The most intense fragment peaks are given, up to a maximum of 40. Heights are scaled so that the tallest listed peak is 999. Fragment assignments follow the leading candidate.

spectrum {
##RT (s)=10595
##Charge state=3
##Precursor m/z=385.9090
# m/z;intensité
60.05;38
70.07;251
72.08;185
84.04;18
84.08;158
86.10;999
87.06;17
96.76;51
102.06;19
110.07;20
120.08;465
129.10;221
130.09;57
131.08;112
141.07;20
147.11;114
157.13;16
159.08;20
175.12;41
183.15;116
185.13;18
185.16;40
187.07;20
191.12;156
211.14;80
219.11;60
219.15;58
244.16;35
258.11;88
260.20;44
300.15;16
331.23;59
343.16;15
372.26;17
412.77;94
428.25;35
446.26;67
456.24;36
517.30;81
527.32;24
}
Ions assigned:
m/z 147.11: y1
m/z 244.16: y2
m/z 372.26: y3
m/z 412.77: y7++
m/z 219.11: b2
m/z 129.10: y1-H2O
m/z 130.09: y1-NH3
m/z 191.12: a2
m/z 183.15: LP-CO internal
m/z 211.14: LP internal
m/z 70.07: imm(P)
m/z 84.04: imm(E-H2O)
m/z 84.08: imm(K-NH3)
m/z 86.10: imm(L/I)
m/z 102.06: imm(E)
m/z 120.08: imm(F)
Likeliest peptide: AFLPLLEKPK
Est. probability: 0.95
Not ruled out: nothing close
Molecular formula: C57H94N12O13
Calculated monoisotopic mass: 1154.7063 Da
Error: -1.0 ppm
Explained intensity: 72%
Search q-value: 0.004
Measured neutral mass: 1154.705 Da

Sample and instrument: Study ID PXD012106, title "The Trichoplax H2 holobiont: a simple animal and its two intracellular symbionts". Sampled organism(s): Trichoplax sp. H2. Digest: trypsin. Spectra were acquired by HCD fragmentation; the instrument was Q Exactive.